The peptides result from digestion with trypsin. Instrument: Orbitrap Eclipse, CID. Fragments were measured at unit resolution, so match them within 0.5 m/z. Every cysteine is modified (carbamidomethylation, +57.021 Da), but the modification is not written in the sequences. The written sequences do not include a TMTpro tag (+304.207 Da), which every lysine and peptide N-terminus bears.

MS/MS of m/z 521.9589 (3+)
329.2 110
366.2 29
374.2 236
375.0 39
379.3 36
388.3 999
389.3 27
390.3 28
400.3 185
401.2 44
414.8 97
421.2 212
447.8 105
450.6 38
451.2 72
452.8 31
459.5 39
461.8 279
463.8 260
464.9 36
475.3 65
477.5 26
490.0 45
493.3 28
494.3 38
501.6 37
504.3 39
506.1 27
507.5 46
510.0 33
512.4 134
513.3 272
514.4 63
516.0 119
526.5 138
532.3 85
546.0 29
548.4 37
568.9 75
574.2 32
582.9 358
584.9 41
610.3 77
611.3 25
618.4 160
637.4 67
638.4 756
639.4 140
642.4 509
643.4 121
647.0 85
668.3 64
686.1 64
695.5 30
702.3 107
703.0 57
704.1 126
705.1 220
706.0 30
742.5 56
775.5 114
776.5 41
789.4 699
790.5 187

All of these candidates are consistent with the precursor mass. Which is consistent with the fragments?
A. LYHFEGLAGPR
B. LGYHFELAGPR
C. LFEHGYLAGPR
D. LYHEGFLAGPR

B. b and y ions matched in the spectrum: 9 for A, 17 for B, 9 for C and 10 for D.

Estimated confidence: 99%
Identified fragments: 329.2 = y3; 388.3 = b4 2+; 400.3 = y4; 401.2 = y4 iso1; 461.8 = b5 2+; 463.8 = y8 2+; 475.3 = b2; 513.3 = y5; 514.4 = y5 iso1; 516.0 = prec-H2O 3+; 526.5 = b6 2+; 582.9 = b7 2+; 618.4 = b8 2+; 638.4 = b3; 639.4 = b3 iso1; 642.4 = y6; 643.4 = y6 iso1; 647.0 = b9 2+; 775.5 = b4; 776.5 = b4 iso1; 789.4 = y7; 790.5 = y7 iso1